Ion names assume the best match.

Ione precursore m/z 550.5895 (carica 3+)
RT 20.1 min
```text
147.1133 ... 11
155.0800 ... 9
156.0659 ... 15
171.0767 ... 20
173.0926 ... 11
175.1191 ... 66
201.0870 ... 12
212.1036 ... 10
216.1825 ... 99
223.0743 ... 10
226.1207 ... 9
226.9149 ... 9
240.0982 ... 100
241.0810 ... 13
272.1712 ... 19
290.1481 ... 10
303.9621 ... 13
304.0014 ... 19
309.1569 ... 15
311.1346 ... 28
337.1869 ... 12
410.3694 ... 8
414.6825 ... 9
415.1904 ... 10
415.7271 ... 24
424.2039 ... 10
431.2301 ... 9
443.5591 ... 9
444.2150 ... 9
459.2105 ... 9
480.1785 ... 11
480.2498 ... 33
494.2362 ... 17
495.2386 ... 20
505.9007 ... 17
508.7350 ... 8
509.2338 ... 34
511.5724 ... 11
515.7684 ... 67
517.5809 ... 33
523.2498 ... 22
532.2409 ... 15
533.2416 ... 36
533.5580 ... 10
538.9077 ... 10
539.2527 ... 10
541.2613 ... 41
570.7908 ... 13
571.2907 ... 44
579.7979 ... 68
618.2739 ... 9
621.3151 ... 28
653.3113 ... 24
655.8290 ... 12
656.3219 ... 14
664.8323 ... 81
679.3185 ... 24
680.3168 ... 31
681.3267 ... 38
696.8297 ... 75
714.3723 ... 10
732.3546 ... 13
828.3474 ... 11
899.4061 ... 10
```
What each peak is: y1 at 175.12, y6(2+) at 415.73, y7(2+) at 480.25, y8(2+) at 515.77, y9(2+) at 579.80, y10(2+) at 653.31, y11(2+) at 696.83, y3-17 at 415.19, y4-17 at 571.29, y9-18(2+) at 570.79, y10-64(2+) at 621.32, y11-64(2+) at 664.83, b2-18 at 240.10, b2-17 at 241.08
Ranking:
1. EQSM(ox)QAELERQER 99%
Theoretical neutral mass: 1648.7475 Da; Error: -0.5 ppm; Backbone bonds with an ion: 7 of 12; Protein's organism: Bos taurus; Neutral mass: 1648.747 Da; Order not shown by the fragments: E1-Q2, L8-E12

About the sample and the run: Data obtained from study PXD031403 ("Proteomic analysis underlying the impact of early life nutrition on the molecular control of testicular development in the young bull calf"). The sample was taken from Bos taurus. Sample details: material: testes parenchyma. Peptides were generated by digestion with trypsin. The spectra come from Q Exactive, and fragmentation was by HCD.